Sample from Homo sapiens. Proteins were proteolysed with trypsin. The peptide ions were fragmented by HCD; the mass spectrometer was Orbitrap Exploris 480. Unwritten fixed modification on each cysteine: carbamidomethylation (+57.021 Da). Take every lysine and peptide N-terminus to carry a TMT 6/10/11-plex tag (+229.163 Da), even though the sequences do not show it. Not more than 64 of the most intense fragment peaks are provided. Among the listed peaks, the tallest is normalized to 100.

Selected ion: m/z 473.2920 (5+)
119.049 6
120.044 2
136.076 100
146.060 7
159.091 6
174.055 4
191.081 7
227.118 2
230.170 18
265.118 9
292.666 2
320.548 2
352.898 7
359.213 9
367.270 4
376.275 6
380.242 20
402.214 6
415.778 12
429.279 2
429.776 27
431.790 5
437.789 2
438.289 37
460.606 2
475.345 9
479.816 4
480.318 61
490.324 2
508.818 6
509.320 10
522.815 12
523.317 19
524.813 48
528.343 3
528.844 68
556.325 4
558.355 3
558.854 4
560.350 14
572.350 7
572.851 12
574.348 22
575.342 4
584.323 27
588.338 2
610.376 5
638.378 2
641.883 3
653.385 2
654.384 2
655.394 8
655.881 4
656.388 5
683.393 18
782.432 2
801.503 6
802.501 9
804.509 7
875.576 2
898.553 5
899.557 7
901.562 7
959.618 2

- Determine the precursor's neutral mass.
  By the relation M = (m/z − 1.00728) × 5, M is 2361.424 Da.

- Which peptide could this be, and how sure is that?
  GDKVWVYPPEKK, probability 99%

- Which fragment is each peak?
  136.076 = imm. Y, 528.844 = y5++, 480.318 = y4++, 429.776 = b4++, 380.242 = b3++, 230.170 = cleaved tag, 522.815 = b5++, 572.350 = b6++, 352.898 = y5+++, 376.275 = y1+, 402.214 = b2+, 159.091 = imm. W, 431.790 = y3++, 610.376 = y6++, 367.270 = y2++, 320.548 = y4+++

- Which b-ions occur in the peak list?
  b2, b3, b4, b5 and b6.

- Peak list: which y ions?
  y1, y2, y3, y4, y5 and y6.

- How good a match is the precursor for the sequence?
  The deviation from the calculated m/z of 473.2919 is +0.2 ppm.